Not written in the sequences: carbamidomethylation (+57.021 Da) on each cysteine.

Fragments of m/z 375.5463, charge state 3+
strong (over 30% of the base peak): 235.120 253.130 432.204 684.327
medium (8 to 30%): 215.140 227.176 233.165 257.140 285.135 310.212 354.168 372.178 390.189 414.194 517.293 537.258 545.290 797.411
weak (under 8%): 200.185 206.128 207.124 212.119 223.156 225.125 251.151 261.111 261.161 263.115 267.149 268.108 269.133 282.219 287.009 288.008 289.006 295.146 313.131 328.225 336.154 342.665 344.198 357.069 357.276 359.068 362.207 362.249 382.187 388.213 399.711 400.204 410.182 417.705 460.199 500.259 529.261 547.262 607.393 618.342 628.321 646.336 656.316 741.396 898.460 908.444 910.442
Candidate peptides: {"LLTLFFHPH": "99%"}
Modifications: none; Chemical formula: C57H81N13O11; Calculated mass: 1123.6179 Da; Mass error: -0.7 ppm; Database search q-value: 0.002; Termini: one end was not made by the enzyme
Interpreted peaks: y2 at 253.130, y3 at 390.189, y4 at 537.258, y4 2+ at 269.133, y5 at 684.327, y5 2+ at 342.665, y6 at 797.411, y7 at 898.460, b2 at 227.176, b3 at 328.225, y2-H2O at 235.120, y3-H2O at 372.178, b3-H2O at 310.212, int. TLF-H2O at 344.198, int. TLF at 362.207, int. FHP at 382.187, int. FFH at 432.204, int. FFHP at 529.261, int. LFFH at 545.290

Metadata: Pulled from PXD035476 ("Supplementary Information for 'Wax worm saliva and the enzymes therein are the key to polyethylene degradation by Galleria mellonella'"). The sample under study is from Galleria mellonella. Protease used: trypsin. The data come from Q Exactive HF.